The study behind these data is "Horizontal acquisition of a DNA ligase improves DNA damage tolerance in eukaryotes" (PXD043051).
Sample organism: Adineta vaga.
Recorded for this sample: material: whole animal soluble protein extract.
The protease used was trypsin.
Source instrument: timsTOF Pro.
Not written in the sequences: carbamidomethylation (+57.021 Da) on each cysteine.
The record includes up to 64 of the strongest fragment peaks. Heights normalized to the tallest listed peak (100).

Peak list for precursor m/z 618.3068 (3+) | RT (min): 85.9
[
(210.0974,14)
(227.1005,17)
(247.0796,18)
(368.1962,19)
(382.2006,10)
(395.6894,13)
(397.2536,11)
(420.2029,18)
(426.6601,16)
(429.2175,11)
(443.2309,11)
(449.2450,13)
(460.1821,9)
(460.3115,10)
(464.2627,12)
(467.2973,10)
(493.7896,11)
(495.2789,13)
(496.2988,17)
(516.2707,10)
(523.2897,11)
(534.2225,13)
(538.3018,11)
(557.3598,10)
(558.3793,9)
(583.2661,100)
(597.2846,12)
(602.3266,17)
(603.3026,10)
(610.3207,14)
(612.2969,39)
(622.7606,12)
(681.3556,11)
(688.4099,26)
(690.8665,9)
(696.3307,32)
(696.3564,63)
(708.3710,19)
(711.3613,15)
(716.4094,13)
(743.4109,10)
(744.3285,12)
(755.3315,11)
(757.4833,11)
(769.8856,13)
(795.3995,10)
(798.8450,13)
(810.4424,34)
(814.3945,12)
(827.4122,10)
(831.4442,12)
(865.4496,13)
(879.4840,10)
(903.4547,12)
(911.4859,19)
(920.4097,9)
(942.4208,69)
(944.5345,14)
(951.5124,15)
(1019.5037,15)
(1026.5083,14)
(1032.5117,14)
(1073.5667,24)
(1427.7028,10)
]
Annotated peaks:
420.2029 y4
583.2661 y5
612.2969 b6
696.3564 y6
711.3613 b7
795.3995 b8-NH3
911.4859 b9
942.4208 y8
1026.5083 b10
Shortlist:
#1 DTPIGQVTVDMIYGGMR (prob. 90%)
PTMs: none
Error: +6.8 ppm
Bond coverage: 7 of 16
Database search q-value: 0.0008